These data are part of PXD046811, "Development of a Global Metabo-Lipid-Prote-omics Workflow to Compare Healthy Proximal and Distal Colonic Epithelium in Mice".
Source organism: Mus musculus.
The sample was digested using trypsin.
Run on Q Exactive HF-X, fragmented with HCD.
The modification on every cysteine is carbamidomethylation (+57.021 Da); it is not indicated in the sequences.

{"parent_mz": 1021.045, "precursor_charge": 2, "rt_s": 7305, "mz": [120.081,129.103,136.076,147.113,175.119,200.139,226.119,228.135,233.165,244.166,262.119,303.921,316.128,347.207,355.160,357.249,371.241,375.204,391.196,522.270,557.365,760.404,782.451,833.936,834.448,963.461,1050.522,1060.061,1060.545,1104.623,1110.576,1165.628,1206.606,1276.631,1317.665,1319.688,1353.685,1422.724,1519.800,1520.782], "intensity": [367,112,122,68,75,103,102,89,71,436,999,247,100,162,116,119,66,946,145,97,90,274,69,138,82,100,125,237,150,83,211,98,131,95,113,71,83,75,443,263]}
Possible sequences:
1. [Carbamyl]-AFIFPQESSTAYVSLIPK	highly likely
Mods: carbamylation on the N-terminus
Formula: C96H145N21O28
Matched intensity: 63%
Backbone bonds with an ion: 8 of 17
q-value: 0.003
Ion assignments:
ion	m/z
imm(F)	120.081
y1-H2O	129.103
imm(Y)	136.076
y1	147.113
int PQ	226.119
y2	244.166
b2	262.119
a3	347.207
int PQE	355.160
y3	357.249
b3	375.204
b4	522.270
y5	557.365
y14++	760.404
y15++	833.936
b8	963.461
y14	1519.800